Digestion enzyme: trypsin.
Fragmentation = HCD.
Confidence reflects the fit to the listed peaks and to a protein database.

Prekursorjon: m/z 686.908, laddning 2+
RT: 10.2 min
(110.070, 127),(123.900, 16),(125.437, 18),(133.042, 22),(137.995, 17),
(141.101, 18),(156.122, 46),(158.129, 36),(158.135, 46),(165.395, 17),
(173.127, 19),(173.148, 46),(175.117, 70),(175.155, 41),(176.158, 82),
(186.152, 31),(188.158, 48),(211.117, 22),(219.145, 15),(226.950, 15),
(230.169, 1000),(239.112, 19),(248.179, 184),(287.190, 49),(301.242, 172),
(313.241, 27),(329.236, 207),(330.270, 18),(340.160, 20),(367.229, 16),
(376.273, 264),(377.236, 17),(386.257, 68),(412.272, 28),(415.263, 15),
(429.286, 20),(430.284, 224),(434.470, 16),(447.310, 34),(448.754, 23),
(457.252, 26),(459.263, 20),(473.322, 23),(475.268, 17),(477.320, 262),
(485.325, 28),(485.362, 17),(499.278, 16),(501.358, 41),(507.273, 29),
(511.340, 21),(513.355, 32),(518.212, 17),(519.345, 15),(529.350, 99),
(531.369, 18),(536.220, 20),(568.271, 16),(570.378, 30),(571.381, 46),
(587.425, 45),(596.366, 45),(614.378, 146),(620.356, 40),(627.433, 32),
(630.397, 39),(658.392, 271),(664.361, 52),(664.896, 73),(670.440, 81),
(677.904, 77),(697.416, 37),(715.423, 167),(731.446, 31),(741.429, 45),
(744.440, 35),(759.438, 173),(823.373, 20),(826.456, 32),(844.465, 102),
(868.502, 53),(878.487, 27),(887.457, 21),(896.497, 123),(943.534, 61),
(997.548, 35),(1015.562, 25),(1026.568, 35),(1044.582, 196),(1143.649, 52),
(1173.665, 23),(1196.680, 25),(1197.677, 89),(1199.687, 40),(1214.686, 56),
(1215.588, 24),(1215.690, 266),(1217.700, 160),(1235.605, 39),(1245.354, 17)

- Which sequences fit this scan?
  [TMT6plex]-VTVETHTK[TMT6plex], confident

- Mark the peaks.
  Imm-H	110.070
internal-TH-CO	211.117
intact tag	230.169
internal-TH	239.112
a1	301.242
b1	329.236
internal-THT	340.160
y1	376.273
b2-H2O	412.272
b2	430.284
b6 2+	448.754
y2	477.320
b7 2+	499.278
a3	501.358
b3-H2O	511.340
b3	529.350
y3-H2O	596.366
y3	614.378
a4	630.397
b4	658.392
prec-H2O 2+	677.904
y4-H2O	697.416
y4	715.423
a5	731.446
b5-H2O	741.429
b5	759.438
y5-H2O	826.456
y5	844.465
a6	868.502
b6-H2O	878.487
b6	896.497
y6	943.534
b7	997.548
y7-H2O	1026.568
y7	1044.582

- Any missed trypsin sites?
  There are none.